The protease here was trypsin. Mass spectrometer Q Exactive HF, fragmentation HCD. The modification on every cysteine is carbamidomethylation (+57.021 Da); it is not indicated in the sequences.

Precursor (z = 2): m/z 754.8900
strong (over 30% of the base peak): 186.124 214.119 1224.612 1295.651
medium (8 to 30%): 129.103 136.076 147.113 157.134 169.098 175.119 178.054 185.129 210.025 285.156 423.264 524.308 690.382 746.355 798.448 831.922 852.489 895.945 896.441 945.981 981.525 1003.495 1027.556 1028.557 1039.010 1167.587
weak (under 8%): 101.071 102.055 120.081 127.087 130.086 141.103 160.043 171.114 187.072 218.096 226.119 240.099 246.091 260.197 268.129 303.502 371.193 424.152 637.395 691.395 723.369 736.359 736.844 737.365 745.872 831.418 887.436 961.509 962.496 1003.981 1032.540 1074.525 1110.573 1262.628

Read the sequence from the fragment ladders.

For precursor m/z 754.8900 and charge 2+: neutral mass 1507.765 Da.

In the y series, reading runs from the C-terminus and begins at water plus a proton (19.018):
y1 147.113: +128.095 = K
y2 260.197: +113.084 = L/I
y3 423.264: +163.067 = Y
y4 524.308: +101.044 = T
y5 637.395: +113.087 = L/I
y7 852.489: +215.094 = a mass that would fit N + T, or Q + S
y8 981.525: +129.036 = E
y9 1110.573: +129.048 = E
y10 1167.587: +57.014 = G
y11 1224.612: +57.025 = G
y12 1295.651: +71.039 = A
From the final y ion to the full peptide (MH+): 213.12 = a mass that would fit G + R, or N + V

b series, reading in from the N-terminus, initial value a proton (1.007):
b2 214.119: +213.112 = a mass that would fit G + R, or N + V
b3 285.156: +71.037 = A

Result: {213.112}AGGEE{215.094}LTYLK, incomplete where a mass is shown. L stands for leucine or isoleucine, which have the same mass.

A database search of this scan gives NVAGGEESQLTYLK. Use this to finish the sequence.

213.112 = NV (calculated 213.111)
215.094 = SQ (calculated 215.091)
The peptide's calculated mass is 1507.752 Da.

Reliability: 99%
Peak labels:
m/z 101.071: immonium Q
m/z 102.055: immonium E
m/z 129.103: y1-18
m/z 130.086: y1-17
m/z 136.076: immonium Y
m/z 147.113: y1
m/z 171.114: int. VA
m/z 186.124: a2
m/z 187.072: int. GE
m/z 214.119: b2
m/z 260.197: y2
m/z 268.129: b3-17
m/z 285.156: b3
m/z 423.264: y3
m/z 524.308: y4
m/z 637.395: y5
m/z 745.872: prec-18^2
m/z 852.489: y7
m/z 981.525: y8
m/z 1110.573: y9
m/z 1167.587: y10
m/z 1224.612: y11
m/z 1295.651: y12